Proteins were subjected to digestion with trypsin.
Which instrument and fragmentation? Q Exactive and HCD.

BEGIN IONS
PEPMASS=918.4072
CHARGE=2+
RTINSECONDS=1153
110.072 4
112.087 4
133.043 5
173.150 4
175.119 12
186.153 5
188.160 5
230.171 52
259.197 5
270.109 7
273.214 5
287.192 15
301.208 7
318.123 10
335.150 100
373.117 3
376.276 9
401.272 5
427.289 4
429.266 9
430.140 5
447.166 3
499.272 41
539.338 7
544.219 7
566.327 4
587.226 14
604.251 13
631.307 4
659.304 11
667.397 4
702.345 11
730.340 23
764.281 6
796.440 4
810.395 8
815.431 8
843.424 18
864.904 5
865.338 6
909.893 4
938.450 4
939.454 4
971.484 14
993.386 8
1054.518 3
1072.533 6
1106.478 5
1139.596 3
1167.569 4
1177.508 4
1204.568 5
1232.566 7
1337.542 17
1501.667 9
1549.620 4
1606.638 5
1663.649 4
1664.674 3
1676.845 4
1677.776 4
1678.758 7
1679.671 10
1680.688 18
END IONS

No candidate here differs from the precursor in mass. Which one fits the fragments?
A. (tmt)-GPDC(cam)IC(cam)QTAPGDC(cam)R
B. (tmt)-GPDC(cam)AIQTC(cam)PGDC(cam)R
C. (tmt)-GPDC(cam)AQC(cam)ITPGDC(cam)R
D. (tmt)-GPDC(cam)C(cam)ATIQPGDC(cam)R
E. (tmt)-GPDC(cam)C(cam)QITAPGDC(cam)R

Best fit: B

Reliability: 99%
Ions assigned: 112.087: imm. R-NH3, 133.043: imm. C(cam), 175.119: y1, 230.171: tag ion, 259.197: a1, 270.109: PGD internal, 287.192: b1, 318.123: y2-NH3, 335.150: y2, 373.117: PDC(cam) internal, 430.140: C(cam)PGD internal, 499.272: b3, 587.226: y5-NH3, 604.251: y5, 631.307: a4, 659.304: b4, 702.345: a5, 730.340: b5, 764.281: y6, 815.431: a6, 843.424: b6, 865.338: y7, 909.893: precursor-NH3 2+, 971.484: b7, 993.386: y8, 1054.518: b8-H2O, 1072.533: b8, 1106.478: y9, 1177.508: y10, 1204.568: a9, 1232.566: b9, 1337.542: y11, 1501.667: b12, 1549.620: y13
Looks chimeric with: (tmt)-AQHEDQVEQYK(tmt)/2 at m/z 916.98, with 376.276: y1, 429.266: b2, 539.338: y2, 566.327: b3, 667.397: y3, 796.440: y4, 810.395: b5, 938.450: b6